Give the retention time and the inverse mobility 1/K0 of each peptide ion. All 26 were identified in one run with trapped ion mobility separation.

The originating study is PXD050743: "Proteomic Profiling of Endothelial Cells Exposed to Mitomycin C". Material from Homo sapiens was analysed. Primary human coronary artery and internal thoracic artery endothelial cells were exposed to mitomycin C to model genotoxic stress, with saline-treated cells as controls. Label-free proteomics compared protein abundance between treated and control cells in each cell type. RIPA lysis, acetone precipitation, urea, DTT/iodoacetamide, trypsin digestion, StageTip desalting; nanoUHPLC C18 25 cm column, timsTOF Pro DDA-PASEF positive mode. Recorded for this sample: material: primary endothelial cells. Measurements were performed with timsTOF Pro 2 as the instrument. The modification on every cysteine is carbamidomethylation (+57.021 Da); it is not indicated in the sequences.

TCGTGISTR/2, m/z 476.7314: 7.5 min, 1/K0 0.830
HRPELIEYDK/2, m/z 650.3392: 12.6 min, 1/K0 0.969
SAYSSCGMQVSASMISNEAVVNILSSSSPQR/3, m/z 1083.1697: 56.7 min, 1/K0 1.199
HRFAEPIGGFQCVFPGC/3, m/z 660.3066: 46.1 min, 1/K0 0.819
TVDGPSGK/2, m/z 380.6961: 5.1 min, 1/K0 0.715
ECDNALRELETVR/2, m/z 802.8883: 29.1 min, 1/K0 1.083
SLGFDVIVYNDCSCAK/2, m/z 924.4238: 44.9 min, 1/K0 1.117
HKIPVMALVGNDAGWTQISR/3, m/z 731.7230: 44.8 min, 1/K0 0.901
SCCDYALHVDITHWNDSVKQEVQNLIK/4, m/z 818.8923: 56.0 min, 1/K0 1.016
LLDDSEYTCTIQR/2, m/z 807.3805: 24.8 min, 1/K0 1.061
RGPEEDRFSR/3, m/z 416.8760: 7.0 min, 1/K0 0.746
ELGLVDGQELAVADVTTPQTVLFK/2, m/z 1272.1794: 59.6 min, 1/K0 1.355
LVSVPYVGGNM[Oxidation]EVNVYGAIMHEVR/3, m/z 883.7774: 54.4 min, 1/K0 1.099
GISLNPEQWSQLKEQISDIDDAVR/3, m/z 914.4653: 56.8 min, 1/K0 0.989
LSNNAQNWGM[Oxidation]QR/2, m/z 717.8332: 11.8 min, 1/K0 0.981
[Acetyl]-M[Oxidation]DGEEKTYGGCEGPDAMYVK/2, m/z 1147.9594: 22.7 min, 1/K0 1.239
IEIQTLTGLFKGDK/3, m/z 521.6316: 49.6 min, 1/K0 0.835
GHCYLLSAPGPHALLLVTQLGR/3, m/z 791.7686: 53.7 min, 1/K0 0.971
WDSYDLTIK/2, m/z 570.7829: 33.1 min, 1/K0 0.884
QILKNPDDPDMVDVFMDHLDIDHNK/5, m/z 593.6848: 53.3 min, 1/K0 0.876
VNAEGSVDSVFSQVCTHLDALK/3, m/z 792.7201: 54.8 min, 1/K0 1.007
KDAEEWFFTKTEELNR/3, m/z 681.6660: 36.6 min, 1/K0 0.918
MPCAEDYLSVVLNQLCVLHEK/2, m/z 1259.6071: 62.0 min, 1/K0 1.464
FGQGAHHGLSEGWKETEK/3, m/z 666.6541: 11.5 min, 1/K0 0.954
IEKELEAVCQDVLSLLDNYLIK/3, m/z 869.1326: 64.1 min, 1/K0 1.018
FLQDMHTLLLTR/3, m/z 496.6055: 44.5 min, 1/K0 0.773